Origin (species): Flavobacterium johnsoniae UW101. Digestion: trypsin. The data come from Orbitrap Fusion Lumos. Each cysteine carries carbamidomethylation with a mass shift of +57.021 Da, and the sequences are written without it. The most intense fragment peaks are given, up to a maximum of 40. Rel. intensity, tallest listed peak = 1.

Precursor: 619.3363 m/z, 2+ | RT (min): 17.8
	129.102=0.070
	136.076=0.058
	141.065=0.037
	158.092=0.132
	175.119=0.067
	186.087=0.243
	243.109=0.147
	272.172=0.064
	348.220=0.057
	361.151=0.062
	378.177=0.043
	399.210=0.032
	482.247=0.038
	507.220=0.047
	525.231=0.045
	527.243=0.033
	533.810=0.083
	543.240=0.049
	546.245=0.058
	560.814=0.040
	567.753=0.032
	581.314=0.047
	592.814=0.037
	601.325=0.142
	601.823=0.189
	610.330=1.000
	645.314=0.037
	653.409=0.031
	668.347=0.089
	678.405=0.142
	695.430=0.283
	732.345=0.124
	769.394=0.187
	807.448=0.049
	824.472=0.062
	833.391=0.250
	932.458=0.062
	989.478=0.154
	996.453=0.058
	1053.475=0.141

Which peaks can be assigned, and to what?
175.12: y1 +R; 272.17: y2 +P; 695.43: y6; 348.22: y6++; 824.47: y7 +E; 533.81: y9++ +NK; 543.24: b4; 158.09: y1-NH3; 678.41: y6-NH3; 807.45: y7-NH3; 525.23: b4-H2O; 610.33: p-H2O++

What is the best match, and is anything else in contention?
[+42.0106]-ENKEPIGRPR
Confidence: 90%